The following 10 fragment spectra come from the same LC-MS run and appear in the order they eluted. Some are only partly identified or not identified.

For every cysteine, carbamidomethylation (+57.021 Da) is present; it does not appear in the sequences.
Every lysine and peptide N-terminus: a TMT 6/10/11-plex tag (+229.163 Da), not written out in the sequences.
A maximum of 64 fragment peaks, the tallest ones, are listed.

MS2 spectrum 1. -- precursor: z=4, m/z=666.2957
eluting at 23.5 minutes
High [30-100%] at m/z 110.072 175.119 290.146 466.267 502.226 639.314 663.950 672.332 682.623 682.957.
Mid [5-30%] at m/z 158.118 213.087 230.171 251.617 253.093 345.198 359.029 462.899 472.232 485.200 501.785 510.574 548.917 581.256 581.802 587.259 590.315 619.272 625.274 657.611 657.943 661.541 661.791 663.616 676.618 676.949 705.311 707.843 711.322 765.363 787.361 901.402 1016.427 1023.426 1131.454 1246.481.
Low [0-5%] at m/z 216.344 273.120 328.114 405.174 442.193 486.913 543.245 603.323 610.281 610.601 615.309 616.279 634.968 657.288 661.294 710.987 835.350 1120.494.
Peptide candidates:
1. DGKGDACDHDDDNDGIPDDR with an M+2 precursor	99%
Formula: C99[13C]8H164N30[15N]2O45S | Explained intensity: 84% | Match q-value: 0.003 | Source protein: Thrombospondin-1 (Thbs1, P35441) | Residues: 888-907 | Neutral mass: 2661.154 Da (M+2 peak)
Fragment matches: Imm-H 110.072 | y1 175.119 | PD internal 213.087 | tag ion 230.171 | y4^2+ 251.617 | DH internal 253.093 | y2-17 273.120 | y2 290.146 | PDD internal 328.114 | b1 345.198 | y3 405.174 | b5^2+ 466.267 | b9^3+ 472.232 | y4-17 485.200 | b6^2+ 501.785 | y4 502.226 | b10^3+ 510.574 | b11^3+ 548.917 | b7^2+ 581.802 | b12^3+ 587.259 | y5 615.309 | b13^3+ 625.274 | b8^2+ 639.314 | p-18^4+ 661.294 | p-17^4+ 661.541 | p-17^4+ isotope 661.791 | b14^3+ 663.616 | b14^3+ isotope 663.950 | y6 672.332 | b15^3+ 682.623 | b15^3+ isotope 682.957 | b9^2+ 707.843 | b10^2+ 765.363 | y7 787.361 | y8 901.402 | y9 1016.427 | b15^2+ 1023.426 | y10 1131.454 | y11 1246.481

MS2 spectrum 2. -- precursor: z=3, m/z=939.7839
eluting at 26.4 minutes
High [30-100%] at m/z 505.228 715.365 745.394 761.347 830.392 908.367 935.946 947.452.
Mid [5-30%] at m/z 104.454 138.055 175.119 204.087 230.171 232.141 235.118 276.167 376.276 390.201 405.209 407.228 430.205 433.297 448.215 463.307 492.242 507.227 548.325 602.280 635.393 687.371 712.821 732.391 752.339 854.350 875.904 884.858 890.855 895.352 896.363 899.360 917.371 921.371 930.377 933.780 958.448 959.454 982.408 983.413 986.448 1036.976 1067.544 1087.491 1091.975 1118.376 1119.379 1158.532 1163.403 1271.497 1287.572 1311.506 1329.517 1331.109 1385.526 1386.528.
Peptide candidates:
1. GELTDSN(+0.98)SRETQSDSTEDTASK	75%
Neutral mass: 2816.330 Da
Fragment matches: tag ion 230.171 | y1 376.276 | y2 463.307 | y4 635.393 | b5 745.394 | b14^2+ 875.904 | p-18^3+ 933.780 | y15^2+ 935.946 | b7 947.452 | y17^2+ 1036.976 | y8 1067.544 | b18^2+ 1091.975

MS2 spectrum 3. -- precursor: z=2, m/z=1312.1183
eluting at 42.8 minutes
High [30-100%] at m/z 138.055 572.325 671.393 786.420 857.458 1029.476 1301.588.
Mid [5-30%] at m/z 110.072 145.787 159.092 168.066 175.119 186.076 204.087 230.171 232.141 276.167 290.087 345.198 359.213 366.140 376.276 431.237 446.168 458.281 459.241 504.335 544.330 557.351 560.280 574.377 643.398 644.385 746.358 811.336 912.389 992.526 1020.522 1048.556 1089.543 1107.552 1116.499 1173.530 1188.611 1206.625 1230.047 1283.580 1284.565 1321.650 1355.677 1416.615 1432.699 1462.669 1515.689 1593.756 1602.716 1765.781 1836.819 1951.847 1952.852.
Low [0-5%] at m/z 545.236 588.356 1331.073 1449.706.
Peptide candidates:
1. DNLVDAYSVDQGSPGEWEAQGR with an M+1 precursor	90%
Formula: C109[13C]4H169N30[15N]O41 | Explained intensity: 68% | Source protein: Sulfhydryl oxidase 2 (Qsox2, Q3TMX7) | Residues: 559-580 | Neutral mass: 2622.222 Da (M+1 peak)
Fragment matches: Imm-W 159.092 | y1 175.119 | tag ion 230.171 | y2 232.141 | b1 345.198 | y4 431.237 | b2 459.241 | a3 544.330 | y5 560.280 | b3 572.325 | a4 643.398 | b4 671.393 | y6 746.358 | b5 786.420 | b6 857.458 | a7 992.526 | b7 1020.522 | y9 1029.476 | b8-18 1089.543 | b8 1107.552 | y10 1116.499 | y11 1173.530 | b9-18 1188.611 | b9 1206.625 | y12-18 1283.580 | y12-17 1284.565 | y12 1301.588 | b10 1321.650 | y13 1416.615 | b11 1449.706 | y14 1515.689 | b13 1593.756 | y15 1602.716 | y16 1765.781 | y17 1836.819 | y18 1951.847 | y18 isotope 1952.852

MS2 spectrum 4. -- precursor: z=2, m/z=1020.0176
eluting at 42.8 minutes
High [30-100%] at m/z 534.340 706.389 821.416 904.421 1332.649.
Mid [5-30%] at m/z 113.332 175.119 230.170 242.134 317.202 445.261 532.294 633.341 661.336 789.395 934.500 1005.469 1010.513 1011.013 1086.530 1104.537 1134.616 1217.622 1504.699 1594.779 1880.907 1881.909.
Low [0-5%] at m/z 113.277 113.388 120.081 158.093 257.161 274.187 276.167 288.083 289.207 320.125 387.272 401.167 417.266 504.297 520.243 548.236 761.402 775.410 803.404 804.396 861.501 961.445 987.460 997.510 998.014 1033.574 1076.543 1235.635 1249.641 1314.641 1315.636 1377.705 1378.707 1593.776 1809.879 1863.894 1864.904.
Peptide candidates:
1. SQSEQDTVLN(+0.98)GDFIVR with an M+1 precursor	90%
Formula: C84[13C]4H141N22[15N]O32 | Explained intensity: 89% | Source protein: Inter alpha-trypsin inhibitor, heavy chain 4 (Itih4, A6X935) | Residues: 225-240 | Neutral mass: 2038.021 Da (M+1 peak)
Fragment matches: Imm-F 120.081 | y1-17 158.093 | y1 175.119 | tag ion 230.170 | y2-17 257.161 | y2 274.187 | N(+0.98)GD internal 288.083 | a1 289.207 | b1 317.202 | GDF internal 320.125 | y3 387.272 | LN(+0.98)GD internal 401.167 | a2 417.266 | b2 445.261 | a3 504.297 | b3 532.294 | y4 534.340 | a4 633.341 | b4 661.336 | y6 706.389 | a5 761.402 | b5 789.395 | y7-18 803.404 | y7-17 804.396 | y7 821.416 | b6 904.421 | y8 934.500 | b7-18 987.460 | b7 1005.469 | p-18^2+ 1010.513 | p-17^2+ 1011.013 | y9 1033.574 | a8 1076.543 | b8-18 1086.530 | b8 1104.537 | y10 1134.616 | b9 1217.622 | y11 1249.641 | b10-18 1314.641 | b10-18 isotope 1315.636 | b10 1332.649 | y12 1377.705 | y12 isotope 1378.707 | b12 1504.699 | y14 1593.776 | y14 isotope 1594.779

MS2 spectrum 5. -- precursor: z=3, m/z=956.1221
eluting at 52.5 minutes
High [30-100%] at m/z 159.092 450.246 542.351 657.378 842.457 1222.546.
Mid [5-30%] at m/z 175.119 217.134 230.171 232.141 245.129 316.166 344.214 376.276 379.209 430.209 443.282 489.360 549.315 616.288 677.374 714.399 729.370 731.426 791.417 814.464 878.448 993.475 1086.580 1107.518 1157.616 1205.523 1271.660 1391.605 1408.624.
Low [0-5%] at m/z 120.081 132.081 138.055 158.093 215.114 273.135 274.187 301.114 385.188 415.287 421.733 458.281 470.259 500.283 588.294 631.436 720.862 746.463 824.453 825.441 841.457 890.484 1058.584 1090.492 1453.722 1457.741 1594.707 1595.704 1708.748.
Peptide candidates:
1. NVVN(+0.98)GQPFANWWDNDSNQVAFGR with an M+1 precursor	90%
Formula: C125[13C]4H182N35[15N]O39 | Explained intensity: 89% | Source protein: Alpha-amylase 1 (Amy1, P00687) | Residues: 414-436 | Neutral mass: 2865.344 Da (M+1 peak)
Fragment matches: Imm-F 120.081 | y1-17 158.093 | Imm-W 159.092 | y1 175.119 | y2-17 215.114 | PF-28 internal 217.134 | tag ion 230.171 | y2 232.141 | PF internal 245.129 | N(+0.98)GQ internal 301.114 | PFA internal 316.166 | b1 344.214 | y3 379.209 | a2 415.287 | GQPF internal 430.209 | b2 443.282 | y4 450.246 | b3 542.351 | y5 549.315 | PFANW internal 616.288 | b4 657.378 | y6 677.374 | b5 714.399 | y7 791.417 | a6 814.464 | b6-18 824.453 | b6 842.457 | y8 878.448 | y9 993.475 | a8 1058.584 | b8 1086.580 | y10-17 1090.492 | y10 1107.518 | b9 1157.616 | y11-17 1205.523 | y11 1222.546 | b10 1271.660 | y12-17 1391.605 | y12 1408.624 | b11 1457.741 | y13 1594.707 | y13 isotope 1595.704 | y14 1708.748

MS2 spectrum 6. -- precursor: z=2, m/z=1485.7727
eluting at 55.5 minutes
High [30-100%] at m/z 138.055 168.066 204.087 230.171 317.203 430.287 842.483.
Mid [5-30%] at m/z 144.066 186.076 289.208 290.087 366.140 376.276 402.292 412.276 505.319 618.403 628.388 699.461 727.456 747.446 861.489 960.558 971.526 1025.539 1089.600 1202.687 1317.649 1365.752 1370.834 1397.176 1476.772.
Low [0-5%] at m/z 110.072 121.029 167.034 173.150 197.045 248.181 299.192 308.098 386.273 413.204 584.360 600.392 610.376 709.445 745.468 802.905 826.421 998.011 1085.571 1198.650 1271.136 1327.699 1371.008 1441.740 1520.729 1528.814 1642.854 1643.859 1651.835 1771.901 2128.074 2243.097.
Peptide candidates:
1. SIPTVN(+0.98)ENLENYYLEVNELEK with an M+1 precursor	90%
Formula: C127[13C]8H211N27[15N]2O45 | Explained intensity: 58% | Source protein: Lumican (Lum, P51885) | Residues: 268-288 | Neutral mass: 2969.531 Da (M+1 peak)
Fragment matches: tag ion 230.171 | a1 289.208 | b1 317.203 | y1 376.276 | a2 402.292 | b2-18 412.276 | PTVN(+0.98) internal 413.204 | b2 430.287 | y2 505.319 | y3-18 600.392 | b4-18 610.376 | y3 618.403 | b4 628.388 | a5 699.461 | b5-18 709.445 | b5 727.456 | y4 747.446 | b6 842.483 | y5 861.489 | y6 960.558 | b7 971.526 | b8 1085.571 | y7 1089.600 | b9 1198.650 | y8 1202.687 | b10 1327.699 | y9 1365.752 | b11 1441.740 | p-17^2+ 1476.772 | y10 1528.814 | y11 1642.854 | y11 isotope 1643.859 | y12 1771.901 | y15 2128.074 | y16 2243.097

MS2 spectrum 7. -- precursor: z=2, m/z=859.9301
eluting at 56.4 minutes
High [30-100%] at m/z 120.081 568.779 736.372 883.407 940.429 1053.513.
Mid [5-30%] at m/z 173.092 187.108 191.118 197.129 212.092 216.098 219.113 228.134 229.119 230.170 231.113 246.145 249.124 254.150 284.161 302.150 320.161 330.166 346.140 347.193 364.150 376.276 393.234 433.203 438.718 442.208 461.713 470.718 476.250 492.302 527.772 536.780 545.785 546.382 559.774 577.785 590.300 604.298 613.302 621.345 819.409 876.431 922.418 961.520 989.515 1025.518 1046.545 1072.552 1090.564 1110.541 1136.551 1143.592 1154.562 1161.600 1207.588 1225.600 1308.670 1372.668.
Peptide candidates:
1. YVEDM(+15.99)GLTAFTNL	99%
Formula: C74[13C]4H120N15[15N]O25S | Precursor mass error: +1.2 ppm | Explained intensity: 67% | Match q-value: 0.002 | Neutral mass: 1717.846 Da | Peptide ends: one end was not made by the enzyme
Fragment matches: Imm-F 120.081 | TA internal 173.092 | AF-28 internal 191.118 | TN internal 216.098 | AF internal 219.113 | y2-18 228.134 | y2-17 229.119 | tag ion 230.170 | FT-18 internal 231.113 | y2 246.145 | FT internal 249.124 | TAF-18 internal 302.150 | TAF internal 320.161 | y3-17 330.166 | y3 347.193 | b1 393.234 | y4-18 476.250 | b2 492.302 | b3 621.345 | b4 736.372 | b5-64 819.409 | b6-64 876.431 | b5 883.407 | b6-18 922.418 | b6 940.429 | b7-64 989.515 | a7 1025.518 | b7 1053.513 | b8-64 1090.564 | b8-18 1136.551 | b8 1154.562 | b9-64 1161.600 | b9-18 1207.588 | b9 1225.600 | b10-64 1308.670 | b10 1372.668

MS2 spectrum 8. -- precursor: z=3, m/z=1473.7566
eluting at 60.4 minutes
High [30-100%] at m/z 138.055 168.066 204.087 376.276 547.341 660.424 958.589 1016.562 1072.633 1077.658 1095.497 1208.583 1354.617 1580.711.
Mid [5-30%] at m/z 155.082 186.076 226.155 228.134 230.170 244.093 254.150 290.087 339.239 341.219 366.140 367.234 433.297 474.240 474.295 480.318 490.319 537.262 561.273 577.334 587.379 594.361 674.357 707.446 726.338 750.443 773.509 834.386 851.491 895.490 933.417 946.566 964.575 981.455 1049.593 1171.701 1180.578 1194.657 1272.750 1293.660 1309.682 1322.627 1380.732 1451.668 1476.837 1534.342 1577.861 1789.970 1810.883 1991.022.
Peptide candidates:
1. EDSLCFNINEEPGVILN(+0.98)LVQDPDTGFTVNGQLIGNK	50%
2. EDSLCFNINEEPGVILNLVQDPDTGFTVNGQLIGNK with an M+1 precursor	25%
3. EDSLCFNINEEPGVILNLVQ(+0.98)DPDTGFTVNGQLIGNK	10%
Either deamidation, or the instrument picked a heavier isotope.
Source protein: Inter-alpha-trypsin inhibitor heavy chain H1 (Itih1, Q61702) | Residues: 679-714 | Neutral mass: 4418.248 Da
Fragment matches (first sequence): PG internal 155.082 | NI internal 228.134 | tag ion 230.170 | NE internal 244.093 | PGV internal 254.150 | LVQ internal 341.219 | PGVI internal 367.234 | y1 376.276 | b2 474.240 | PGVIL internal 480.318 | y2 490.319 | y3 547.341 | b3 561.273 | y4 660.424 | b4 674.357 | y5 773.509 | b5 834.386 | y15^2+ 895.490 | y7 958.589 | b6 981.455 | y8 1072.633 | b7 1095.497 | y9 1171.701 | b8 1208.583 | y10 1272.750 | b9 1322.627 | b10 1451.668 | y12 1476.837 | b11 1580.711 | y15 1789.970

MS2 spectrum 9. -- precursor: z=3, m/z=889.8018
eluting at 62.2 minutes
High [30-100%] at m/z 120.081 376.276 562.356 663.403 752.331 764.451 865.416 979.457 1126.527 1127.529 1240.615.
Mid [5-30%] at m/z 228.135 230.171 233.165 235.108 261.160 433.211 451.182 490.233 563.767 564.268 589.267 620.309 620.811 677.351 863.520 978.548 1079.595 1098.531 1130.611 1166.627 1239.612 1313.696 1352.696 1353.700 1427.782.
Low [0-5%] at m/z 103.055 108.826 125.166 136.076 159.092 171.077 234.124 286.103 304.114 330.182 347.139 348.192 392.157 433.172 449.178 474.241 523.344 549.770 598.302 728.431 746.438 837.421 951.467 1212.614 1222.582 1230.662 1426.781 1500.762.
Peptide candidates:
1. EDDYLNFILFSTDVTTWK with an M+2 precursor	99%
Formula: C119[13C]8H187N23[15N]2O37 | Explained intensity: 85% | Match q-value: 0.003 | Source protein: Inter-alpha-trypsin inhibitor heavy chain H3 (Itih3, Q61704) | Residues: 316-333 | Neutral mass: 2666.384 Da (M+2 peak)
Fragment matches: Imm-F 120.081 | Imm-Y 136.076 | Imm-W 159.092 | LN internal 228.135 | tag ion 230.171 | FI-28 internal 233.165 | FS internal 235.108 | FI internal 261.160 | STD-18 internal 286.103 | STD internal 304.114 | LFS-18 internal 330.182 | LFS internal 348.192 | y1 376.276 | FSTD internal 451.182 | b2 474.241 | y2 562.356 | b3 589.267 | y3 663.403 | y4-18 746.438 | b4 752.331 | y4 764.451 | a5 837.421 | y5 863.520 | b5 865.416 | a6 951.467 | y6 978.548 | b6 979.457 | y7 1079.595 | a7 1098.531 | b7 1126.527 | b7 isotope 1127.529 | y8 1166.627 | b8-17 1222.582 | b8 1239.612 | b8 isotope 1240.615 | y9 1313.696 | b9 1352.696 | b9 isotope 1353.700 | y10 1426.781 | y10 isotope 1427.782

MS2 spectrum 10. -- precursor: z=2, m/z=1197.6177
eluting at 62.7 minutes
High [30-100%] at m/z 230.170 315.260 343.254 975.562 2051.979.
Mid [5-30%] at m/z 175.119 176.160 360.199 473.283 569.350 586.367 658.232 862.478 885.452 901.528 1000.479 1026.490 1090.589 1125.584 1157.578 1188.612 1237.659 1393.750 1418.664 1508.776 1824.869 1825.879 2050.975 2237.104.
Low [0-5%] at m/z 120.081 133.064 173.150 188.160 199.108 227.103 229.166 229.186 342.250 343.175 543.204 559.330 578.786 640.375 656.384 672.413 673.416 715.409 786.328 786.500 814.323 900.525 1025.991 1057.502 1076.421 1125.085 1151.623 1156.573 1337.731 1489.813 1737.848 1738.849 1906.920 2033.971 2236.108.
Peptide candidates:
1. IPESGGDN(+0.98)GVFDIFELIGGAR with an M+1 precursor	90%
Formula: C104[13C]4H166N25[15N]O35 | Explained intensity: 85% | Source protein: Thrombospondin-1 (Thbs1, P35441) | Residues: 21-41 | Neutral mass: 2393.221 Da (M+1 peak)
Fragment matches: Imm-F 120.081 | y1 175.119 | PE-28 internal 199.108 | PE internal 227.103 | tag ion 230.170 | a1 315.260 | y4-17 343.175 | b1 343.254 | y4 360.199 | y5 473.283 | PESGGD internal 543.204 | b3 569.350 | y6 586.367 | b4 656.384 | y7 715.409 | y8 862.478 | b7 885.452 | y9 975.562 | b8 1000.479 | y20^2+ 1025.991 | y20^2+ isotope 1026.490 | b9 1057.502 | y10 1090.589 | b10 1156.573 | b10 isotope 1157.578 | y11 1237.659 | y13 1393.750 | b12 1418.664 | y14 1508.776 | y17 1737.848 | y17 isotope 1738.849 | y18 1824.869 | y18 isotope 1825.879 | y20 2050.975 | y20 isotope 2051.979

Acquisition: The sample was sourced from Mus musculus. Plasma from pre-diabetic NOD mice (a type 1 diabetes model) was profiled as whole depleted plasma and as plasma-derived extracellular vesicle fractions. The aim was to test whether parallel analysis increases proteome depth and helps find tissue-enriched proteins. Plasma depleted of albumin, transferrin and IgG, TMT 10-plex labelled, peptides fractionated by HiRIEF (IPG 3-10), then LC-MS/MS on Q Exactive HF. Conditions of this sample: strain: NOD; fraction: HiRIEF fraction 02. Digestion was done with trypsin. Measured on Q Exactive HF (HCD).